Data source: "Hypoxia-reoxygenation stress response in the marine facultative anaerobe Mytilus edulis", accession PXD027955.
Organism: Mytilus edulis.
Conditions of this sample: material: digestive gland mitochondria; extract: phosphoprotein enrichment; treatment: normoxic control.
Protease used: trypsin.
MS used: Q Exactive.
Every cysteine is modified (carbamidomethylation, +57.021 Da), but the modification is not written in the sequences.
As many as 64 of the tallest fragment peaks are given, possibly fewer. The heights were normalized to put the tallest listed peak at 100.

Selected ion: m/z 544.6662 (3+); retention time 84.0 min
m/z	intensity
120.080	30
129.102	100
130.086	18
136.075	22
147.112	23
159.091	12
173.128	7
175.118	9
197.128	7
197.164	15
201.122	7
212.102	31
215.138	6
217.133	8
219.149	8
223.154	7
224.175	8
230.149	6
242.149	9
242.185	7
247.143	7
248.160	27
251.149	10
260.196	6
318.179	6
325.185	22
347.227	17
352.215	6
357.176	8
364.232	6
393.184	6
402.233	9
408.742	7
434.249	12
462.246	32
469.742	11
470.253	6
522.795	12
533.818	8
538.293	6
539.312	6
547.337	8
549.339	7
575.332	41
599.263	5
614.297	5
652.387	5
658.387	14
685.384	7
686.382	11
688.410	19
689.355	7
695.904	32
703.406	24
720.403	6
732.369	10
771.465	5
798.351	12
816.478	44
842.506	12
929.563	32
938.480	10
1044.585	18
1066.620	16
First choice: KLPNLHLIQLDVTK
ID confidence: 0.99
Modified residues: none | Chemical formula: C75H130N20O20 | Error: -0.2 ppm | Bond coverage: 8 of 13 | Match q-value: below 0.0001 | Protein match: E1.1.1.30 (MEDL_68678, A0A8S3VJH1) | Position in protein: 104-117 | Protein's organism: Mytilus edulis | Stretches of unproven order: K1-L2, P3-L5, I8-Q9, L10-D11
Fragment assignments: y1-H2O (129.102) | y7 (816.478) | y5 (575.332) | y12(2+) (695.904) | PNLH internal (462.246) | y8 (929.563) | y2 (248.160) | y1 (147.112) | LPN internal (325.185) | PNLHLI internal (688.410) | y1-NH3 (130.086) | y3 (347.227) | y9 (1066.620) | QLD internal (357.176) | b2-H2O (224.175) | y9(2+) (533.818) | b5-NH3 (549.339) | b2 (242.185) | y6-H2O (685.384) | y7(2+) (408.742) | b6(2+) (352.215) | LHL internal (364.232) | y2-H2O (230.149)